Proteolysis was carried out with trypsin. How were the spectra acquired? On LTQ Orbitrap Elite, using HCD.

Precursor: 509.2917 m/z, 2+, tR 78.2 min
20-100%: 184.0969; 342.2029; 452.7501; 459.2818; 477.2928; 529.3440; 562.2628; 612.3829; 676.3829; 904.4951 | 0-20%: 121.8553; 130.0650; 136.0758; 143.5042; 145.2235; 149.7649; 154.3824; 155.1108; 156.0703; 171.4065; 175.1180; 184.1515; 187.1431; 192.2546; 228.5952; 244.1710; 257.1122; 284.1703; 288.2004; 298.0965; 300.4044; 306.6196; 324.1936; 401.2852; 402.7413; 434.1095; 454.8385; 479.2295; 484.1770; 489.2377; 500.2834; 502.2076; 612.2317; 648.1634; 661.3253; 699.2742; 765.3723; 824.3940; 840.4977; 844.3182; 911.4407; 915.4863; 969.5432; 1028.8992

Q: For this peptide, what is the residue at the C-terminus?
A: Arginine, symbol R.

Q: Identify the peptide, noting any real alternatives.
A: IK[Succinyl]M[Oxidation]QLLR
Estimated confidence: near certain

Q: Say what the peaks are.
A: y(1) 175.1180, y(2) 288.2004, b(2)-H2O 324.1936, b(2) 342.2029, y(3) 401.2852, y(6)²⁺ 452.7501, parent-CH4SO²⁺ 477.2928, b(3) 489.2377, parent-H2O²⁺ 500.2834, y(4) 529.3440, y(5)-CH4SO 612.3829, y(5) 676.3829, y(6)-CH4SO 840.4977, y(6) 904.4951

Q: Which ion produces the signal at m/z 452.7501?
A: The m/z 452.7501 peak is y(6)²⁺, meaning the last 6 residues (KMQLLR), charge 2+.

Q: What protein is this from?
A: ATP synthase subunit gamma, mitochondrial (ATP3, P38077), residues 147 to 153.